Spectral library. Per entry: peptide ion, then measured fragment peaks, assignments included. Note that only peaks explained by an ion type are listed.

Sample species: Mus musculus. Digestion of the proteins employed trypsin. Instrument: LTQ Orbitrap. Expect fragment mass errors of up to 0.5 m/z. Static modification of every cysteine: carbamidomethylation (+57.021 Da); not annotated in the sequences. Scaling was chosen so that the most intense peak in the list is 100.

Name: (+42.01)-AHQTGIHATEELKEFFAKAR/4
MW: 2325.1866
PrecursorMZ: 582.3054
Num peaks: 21
251.1 17 b2
370.5 34 y6++
374.3 16 y3
394.2 33 b7++
429.8 19 b8++
434.8 22 y7++
445.4 41 y4
537.4 28 b5
555.8 100 y9++
559.8 65 y14+++
592.5 33 y5
609.6 84 b11++
620.2 22 y10++
650.4 81 b6
651.2 26 b6 13C
684.8 25 y11++
730.0 25 b13++
735.4 98 y12++
739.3 57 y6
770.6 86 y13++
868.4 38 y7
Assignment confidence: very strong